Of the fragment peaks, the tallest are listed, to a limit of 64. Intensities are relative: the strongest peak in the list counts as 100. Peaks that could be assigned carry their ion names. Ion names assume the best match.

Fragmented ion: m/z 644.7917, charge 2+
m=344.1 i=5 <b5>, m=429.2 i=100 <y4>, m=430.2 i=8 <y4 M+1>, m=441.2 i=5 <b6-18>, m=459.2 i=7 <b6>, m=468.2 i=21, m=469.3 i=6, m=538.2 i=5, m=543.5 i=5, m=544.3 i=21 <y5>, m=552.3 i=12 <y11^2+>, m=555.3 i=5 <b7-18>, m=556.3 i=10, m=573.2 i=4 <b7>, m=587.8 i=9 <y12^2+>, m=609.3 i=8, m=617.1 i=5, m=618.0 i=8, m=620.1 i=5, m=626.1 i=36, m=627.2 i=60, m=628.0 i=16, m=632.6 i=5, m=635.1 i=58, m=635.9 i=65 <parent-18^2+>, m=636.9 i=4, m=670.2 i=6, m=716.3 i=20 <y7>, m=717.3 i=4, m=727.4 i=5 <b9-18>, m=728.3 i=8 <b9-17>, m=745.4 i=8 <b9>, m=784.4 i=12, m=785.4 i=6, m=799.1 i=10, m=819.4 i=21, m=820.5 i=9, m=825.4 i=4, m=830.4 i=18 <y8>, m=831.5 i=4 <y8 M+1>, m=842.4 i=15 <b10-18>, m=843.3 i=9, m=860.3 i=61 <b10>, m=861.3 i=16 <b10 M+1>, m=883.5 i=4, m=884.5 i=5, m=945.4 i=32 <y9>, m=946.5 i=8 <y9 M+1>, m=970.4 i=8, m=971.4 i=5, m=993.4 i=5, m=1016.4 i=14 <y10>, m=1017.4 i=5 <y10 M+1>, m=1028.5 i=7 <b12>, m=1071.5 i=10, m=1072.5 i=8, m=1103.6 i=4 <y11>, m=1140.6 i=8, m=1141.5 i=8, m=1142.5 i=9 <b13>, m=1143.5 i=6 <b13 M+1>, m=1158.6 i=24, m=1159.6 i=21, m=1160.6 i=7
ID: GGASADNATDPANK (confidence 0.99)
Elemental formula: C50H81N17O23 | Calculated monoisotopic mass: 1287.5691 Da | Cleavages seen: 10 of 13 | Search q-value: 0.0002 | Residues the ladder does not order: A8-T9, P11-A12

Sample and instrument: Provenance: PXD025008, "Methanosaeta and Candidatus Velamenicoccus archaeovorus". The sample: run type: fraction series; organism: Methanosaeta and Candidatus Velamenicoccus archaeovorus (enrichment culture); material: cells; medium: methanogenic medium with limonene as carbon source; extract: 10 000 S pellet (10kS cells); fraction: gel slice 02. enzyme=trypsin. Fragmentation was carried out by CID, with LTQ Orbitrap Velos as the instrument. Low-resolution MS/MS; allow 0.5 m/z on fragment masses.